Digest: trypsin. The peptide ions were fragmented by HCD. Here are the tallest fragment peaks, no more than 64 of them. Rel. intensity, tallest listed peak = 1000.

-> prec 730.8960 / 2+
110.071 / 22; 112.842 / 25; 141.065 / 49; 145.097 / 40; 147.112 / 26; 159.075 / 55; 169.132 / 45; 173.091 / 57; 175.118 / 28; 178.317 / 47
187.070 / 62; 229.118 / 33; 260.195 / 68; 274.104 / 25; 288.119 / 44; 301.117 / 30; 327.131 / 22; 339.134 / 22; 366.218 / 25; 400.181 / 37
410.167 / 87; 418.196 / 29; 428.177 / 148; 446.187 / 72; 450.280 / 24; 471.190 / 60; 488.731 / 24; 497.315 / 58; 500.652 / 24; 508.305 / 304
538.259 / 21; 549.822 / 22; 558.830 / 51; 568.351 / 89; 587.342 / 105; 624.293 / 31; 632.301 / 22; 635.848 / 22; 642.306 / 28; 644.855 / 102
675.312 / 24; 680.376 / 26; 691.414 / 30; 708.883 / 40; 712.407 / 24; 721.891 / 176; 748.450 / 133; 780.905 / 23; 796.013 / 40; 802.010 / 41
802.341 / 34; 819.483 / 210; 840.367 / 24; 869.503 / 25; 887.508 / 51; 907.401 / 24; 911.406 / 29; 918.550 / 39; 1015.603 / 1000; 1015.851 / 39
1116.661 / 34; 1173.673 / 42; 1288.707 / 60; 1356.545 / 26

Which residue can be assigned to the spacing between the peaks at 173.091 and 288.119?
The step is 115.028; aspartate (D) has residue mass 115.027 and matches it.

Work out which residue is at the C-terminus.
K (lysine).

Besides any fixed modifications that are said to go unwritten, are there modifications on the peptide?
No.

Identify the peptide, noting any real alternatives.
TADGTPVAGGALFRK (99%)

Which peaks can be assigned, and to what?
[(1015.603, "y10"), (508.305, "y10^2+"), (819.483, "y8"), (721.891, "prec-H2O^2+"), (428.177, "b5-H2O"), (748.450, "y7"), (587.342, "y12^2+"), (644.855, "y13^2+"), (446.187, "b5"), (187.070, "int AD"), (1288.707, "y13"), (173.091, "b2"), (159.075, "int GT"), (558.830, "y11^2+"), (141.065, "int GT-H2O"), (288.119, "b3"), (1173.673, "y12"), (145.097, "a2"), (918.550, "y9"), (1116.661, "y11"), (624.293, "b7-H2O"), (691.414, "y6"), (418.196, "a5"), (642.306, "b7"), (147.112, "y1"), (680.376, "y14^2+"), (274.104, "int DGT"), (366.218, "y7-NH3^2+"), (450.280, "y3"), (635.848, "y13-H2O^2+"), (549.822, "y11-H2O^2+"), (327.131, "b4-H2O")]